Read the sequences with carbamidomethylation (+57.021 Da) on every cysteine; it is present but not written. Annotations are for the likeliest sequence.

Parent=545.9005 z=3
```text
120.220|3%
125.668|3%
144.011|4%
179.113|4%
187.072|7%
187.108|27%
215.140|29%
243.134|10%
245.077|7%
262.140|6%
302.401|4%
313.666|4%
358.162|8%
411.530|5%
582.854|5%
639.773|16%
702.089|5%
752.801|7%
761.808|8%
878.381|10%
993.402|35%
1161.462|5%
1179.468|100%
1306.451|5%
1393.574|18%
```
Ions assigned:
262.140 → y2 +DK
878.381 → y7
993.402 → y8 +D
1179.468 → y10 +GE
639.773 → y11++ +V
1393.574 → y12 +D
761.808 → y13++ +E
243.134 → b2 +IE
358.162 → b3 +D
187.108 → y3-NH3++
1161.462 → y10-H2O
752.801 → y13-H2O++
215.140 → a2
187.072 → int. GE
245.077 → int. ED
Potential peptides: {"IEDVGEDDEEDKDK": "99%"}
Precursor error: +0.1 ppm
Intensity explained: 87%
Bonds covered: 7 of 13
Protein match: Heat shock protein 83 (LOC113496266, A0A7E5VSK5)
Position in protein: 252-265
Species: Trichoplusia ni
Precursor neutral mass: 1634.680 Da
Order not shown by the fragments: G5-E6, D8-K12, D13-K14

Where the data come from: Organisms in this study: Spodoptera frugiperda and Trichoplusia ni. Protein digestion was performed with trypsin. Multiply charged fragments may be listed at their singly charged m/z, since the data were charge-deconvoluted.